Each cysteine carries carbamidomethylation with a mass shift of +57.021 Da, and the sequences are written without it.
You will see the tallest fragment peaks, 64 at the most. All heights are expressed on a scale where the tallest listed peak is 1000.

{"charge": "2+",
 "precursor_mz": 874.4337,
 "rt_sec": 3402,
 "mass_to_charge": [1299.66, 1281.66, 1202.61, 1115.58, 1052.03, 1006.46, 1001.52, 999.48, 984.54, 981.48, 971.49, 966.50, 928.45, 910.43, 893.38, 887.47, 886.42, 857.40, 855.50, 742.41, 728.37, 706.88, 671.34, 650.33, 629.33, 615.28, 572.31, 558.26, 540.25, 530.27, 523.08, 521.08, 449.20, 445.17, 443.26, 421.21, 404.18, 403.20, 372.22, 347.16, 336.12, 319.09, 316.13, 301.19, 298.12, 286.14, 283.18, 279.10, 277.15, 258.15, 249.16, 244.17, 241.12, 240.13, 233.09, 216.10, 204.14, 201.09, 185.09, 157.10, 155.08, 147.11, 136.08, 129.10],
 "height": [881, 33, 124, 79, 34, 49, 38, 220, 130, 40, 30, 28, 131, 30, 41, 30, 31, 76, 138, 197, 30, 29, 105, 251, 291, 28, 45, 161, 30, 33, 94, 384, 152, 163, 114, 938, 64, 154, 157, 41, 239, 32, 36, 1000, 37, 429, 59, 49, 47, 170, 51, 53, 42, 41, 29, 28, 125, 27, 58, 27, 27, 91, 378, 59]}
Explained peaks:
y1 147.11
y2 204.14
y3 301.19
y4 372.22
y5 443.26
y6 572.31
y7 629.33
y8 742.41
y9 855.50
y10 984.54
y11 1115.58
y12 1202.61
y13 1299.66
y13^2 650.33
y14^2 706.88
b2 279.10
b3 336.12
b4 449.20
b8 893.38
b9 1006.46
y1-H2O 129.10
y3-H2O 283.18
y13-H2O 1281.66
b3-NH3 319.09
b6-H2O 615.28
a4 421.21
int PG 155.08
int PS-CO 157.10
int PS 185.09
int EA 201.09
int AAP 240.13
int N[Deamidated]GL 286.14
int PSM-H2O 298.12
int PSM 316.13
int PSME 445.17
int PSMEI 558.26
int PSMEIL 671.34
imm(Y) 136.08
Sequence: YN[Deamidated]GLPSMEILGEAAPGK [secure, 98%]
Calculated monoisotopic mass: 1746.8498 Da
Matched intensity: 78%
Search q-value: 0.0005
Observed mass: 1746.853 Da
Order not shown by the fragments: Y1-N2

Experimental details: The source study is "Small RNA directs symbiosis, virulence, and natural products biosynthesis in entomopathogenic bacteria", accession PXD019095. The sample was taken from Photorhabdus laumondii. Digestion protease: trypsin. Instrument | Q Exactive.